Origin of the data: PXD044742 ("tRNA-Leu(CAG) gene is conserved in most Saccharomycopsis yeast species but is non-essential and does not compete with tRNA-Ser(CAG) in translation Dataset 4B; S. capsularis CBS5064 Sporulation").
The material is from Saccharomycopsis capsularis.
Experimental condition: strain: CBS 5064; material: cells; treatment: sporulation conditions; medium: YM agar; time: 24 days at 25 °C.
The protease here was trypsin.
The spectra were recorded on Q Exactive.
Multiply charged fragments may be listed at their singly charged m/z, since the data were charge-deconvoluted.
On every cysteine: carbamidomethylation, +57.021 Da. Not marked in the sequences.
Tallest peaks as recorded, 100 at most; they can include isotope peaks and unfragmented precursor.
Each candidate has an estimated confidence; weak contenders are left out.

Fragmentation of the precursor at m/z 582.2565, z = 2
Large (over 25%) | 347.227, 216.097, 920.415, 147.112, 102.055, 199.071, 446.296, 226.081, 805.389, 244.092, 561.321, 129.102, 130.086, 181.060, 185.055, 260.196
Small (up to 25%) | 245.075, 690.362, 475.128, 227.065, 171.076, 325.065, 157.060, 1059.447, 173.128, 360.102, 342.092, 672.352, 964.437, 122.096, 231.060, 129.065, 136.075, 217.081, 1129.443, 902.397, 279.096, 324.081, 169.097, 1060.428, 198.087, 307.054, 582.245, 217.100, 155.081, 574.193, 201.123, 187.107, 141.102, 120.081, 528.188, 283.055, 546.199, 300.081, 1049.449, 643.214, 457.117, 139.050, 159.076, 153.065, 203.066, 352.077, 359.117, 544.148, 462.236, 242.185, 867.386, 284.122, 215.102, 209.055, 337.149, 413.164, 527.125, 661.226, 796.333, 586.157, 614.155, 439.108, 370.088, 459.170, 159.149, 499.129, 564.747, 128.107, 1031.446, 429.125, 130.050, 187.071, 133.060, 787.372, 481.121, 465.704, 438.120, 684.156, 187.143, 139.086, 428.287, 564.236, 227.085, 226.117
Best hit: NQ(+0.98)DDEDVSLK
Match confidence: fairly high
Alternatives: N(+0.98)QDDEDVSLK - very low
Too few site-determining ions to place the modification firmly.
PTMs: deamidation on Q2
Error: -0.5 ppm
Matched intensity: 68%
Precursor neutral mass: 1162.498 Da
Interpreted peaks for the leading candidate:
- 102.055: immonium E
- 129.102: y1-H2O
- 130.086: y1-NH3
- 147.112: y1
- 169.097: VS-H2O internal
- 173.128: SL-CO internal
- 187.107: VS internal
- 201.123: SL internal
- 203.066: DD-CO internal
- 215.102: DV internal
- 216.097: a2
- 217.081: Q(+0.98)D-CO internal
- 217.100: a2 M+1
- 226.081: b2-H2O
- 227.065: b2-NH3
- 227.085: b2-H2O M+1
- 231.060: DD internal
- 242.185: y2-H2O
- 244.092: b2
- 245.075: Q(+0.98)D internal
- 260.196: y2
- 342.092: b3-NH3
- 347.227: y3
- 359.117: b3
- 360.102: Q(+0.98)DD internal
- 428.287: y4-H2O
- 446.296: y4
- 457.117: b4-NH3
- 459.170: DEDV internal
- 475.128: DDED internal
- 561.321: y5
- 586.157: b5-NH3
- 672.352: y6-H2O
- 690.362: y6
- 787.372: y7-H2O
- 805.389: y7
- 902.397: y8-H2O
- 920.415: y8
- 1031.446: y9-H2O
- 1049.449: y9